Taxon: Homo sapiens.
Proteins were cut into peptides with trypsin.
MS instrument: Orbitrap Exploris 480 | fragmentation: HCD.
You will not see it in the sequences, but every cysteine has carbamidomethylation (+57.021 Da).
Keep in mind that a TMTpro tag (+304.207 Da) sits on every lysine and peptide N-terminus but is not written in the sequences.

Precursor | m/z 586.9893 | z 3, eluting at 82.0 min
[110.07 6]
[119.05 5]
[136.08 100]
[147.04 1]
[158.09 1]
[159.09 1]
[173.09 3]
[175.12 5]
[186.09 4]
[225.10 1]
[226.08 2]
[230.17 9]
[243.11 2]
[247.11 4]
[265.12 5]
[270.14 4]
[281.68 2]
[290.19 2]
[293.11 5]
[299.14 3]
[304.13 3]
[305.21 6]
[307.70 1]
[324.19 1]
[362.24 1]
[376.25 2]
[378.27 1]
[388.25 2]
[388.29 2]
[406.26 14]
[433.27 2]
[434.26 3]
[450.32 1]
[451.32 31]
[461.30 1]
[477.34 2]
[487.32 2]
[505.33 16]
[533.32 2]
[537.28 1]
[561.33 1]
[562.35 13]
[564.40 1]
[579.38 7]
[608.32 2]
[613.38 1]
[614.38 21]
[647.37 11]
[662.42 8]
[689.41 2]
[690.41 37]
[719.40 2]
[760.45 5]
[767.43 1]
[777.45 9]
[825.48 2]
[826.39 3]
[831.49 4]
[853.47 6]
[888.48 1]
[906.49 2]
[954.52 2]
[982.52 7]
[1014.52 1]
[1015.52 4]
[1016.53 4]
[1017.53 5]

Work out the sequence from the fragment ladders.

The precursor at m/z 586.9893 with charge 3+ has a neutral mass of 1757.946 Da.

The y ladder begins at 19.018 (water plus a proton) and is read from the C-terminus:
y1 451.32: +432.30 = K(+304.21)
y2 614.38: +163.06 = Y
y3 777.45: +163.07 = Y
y4 906.49: +129.04 = E
Remainder from the last y ion to MH+: 852.46 = a gap that this step does not resolve

The b ladder begins at 1.007 (a proton) and is read from the N-terminus:
b1 406.26: +405.25 = T with the terminal +304.21
b2 505.33: +99.07 = V
b3 562.35: +57.02 = G
b4 690.41: +128.06 = Q
b5 853.47: +163.06 = Y
b6 982.52: +129.05 = E
Difference between MH+ less water and the last b ion: 758.42 = a gap that this step does not resolve

The spectrum is assigned to TVGQYEYYK, calculated mass 1757.949 Da.

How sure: 0.99
Identified fragments:
451.32: y(1)
614.38: y(2)
307.70: y(2)++
777.45: y(3)
906.49: y(4)
406.26: b(1)
505.33: b(2)
562.35: b(3)
690.41: b(4)
853.47: b(5)
982.52: b(6)
888.48: y(4)-H2O
487.32: b(2)-H2O
378.27: a(1)
477.34: a(2)
662.42: a(4)
825.48: a(5)
954.52: a(6)
158.09: int. GQ-CO
186.09: int. GQ
265.12: int. YE-CO
293.11: int. YE
136.08: Imm-Y
305.21: tag ion